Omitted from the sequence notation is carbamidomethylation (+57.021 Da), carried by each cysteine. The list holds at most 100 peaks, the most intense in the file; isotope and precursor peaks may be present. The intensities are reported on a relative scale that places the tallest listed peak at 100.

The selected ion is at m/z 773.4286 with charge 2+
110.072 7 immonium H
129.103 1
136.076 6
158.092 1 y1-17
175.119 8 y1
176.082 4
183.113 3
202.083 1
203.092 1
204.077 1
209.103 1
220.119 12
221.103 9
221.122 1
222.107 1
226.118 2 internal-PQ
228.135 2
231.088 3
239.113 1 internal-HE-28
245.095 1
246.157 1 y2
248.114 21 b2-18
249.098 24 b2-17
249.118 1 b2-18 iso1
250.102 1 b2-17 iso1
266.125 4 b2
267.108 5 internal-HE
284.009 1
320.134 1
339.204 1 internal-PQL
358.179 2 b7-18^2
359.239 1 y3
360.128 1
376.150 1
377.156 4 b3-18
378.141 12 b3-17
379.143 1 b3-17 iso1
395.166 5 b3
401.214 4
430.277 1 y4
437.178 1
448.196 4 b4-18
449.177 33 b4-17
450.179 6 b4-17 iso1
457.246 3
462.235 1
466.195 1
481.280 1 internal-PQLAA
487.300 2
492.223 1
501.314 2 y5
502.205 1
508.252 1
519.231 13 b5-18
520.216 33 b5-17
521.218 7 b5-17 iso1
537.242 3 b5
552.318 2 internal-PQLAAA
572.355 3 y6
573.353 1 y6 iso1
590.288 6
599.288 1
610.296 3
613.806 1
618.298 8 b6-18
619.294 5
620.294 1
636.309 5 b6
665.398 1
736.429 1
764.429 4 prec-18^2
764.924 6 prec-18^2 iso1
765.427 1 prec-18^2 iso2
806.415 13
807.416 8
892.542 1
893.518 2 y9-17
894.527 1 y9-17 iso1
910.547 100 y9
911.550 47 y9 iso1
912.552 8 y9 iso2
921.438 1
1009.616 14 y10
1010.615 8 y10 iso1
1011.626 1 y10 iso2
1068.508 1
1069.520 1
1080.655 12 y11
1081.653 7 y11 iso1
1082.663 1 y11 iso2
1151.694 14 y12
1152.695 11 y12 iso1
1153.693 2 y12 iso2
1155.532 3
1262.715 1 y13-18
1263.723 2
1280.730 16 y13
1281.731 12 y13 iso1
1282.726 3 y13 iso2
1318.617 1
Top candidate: QHEAAVPQLAAALAR (99%)
PTMs: none
Formula: C67H112N22O20
Monoisotopic mass: 1544.8423 Da
Precursor mass error: +0.2 ppm
Protein's organism: Homo sapiens
Observed mass: 1544.843 Da
Order not shown by the fragments: Q1-H2, P7-L9

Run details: Material from Homo sapiens was analysed. The fragmentation method was HCD.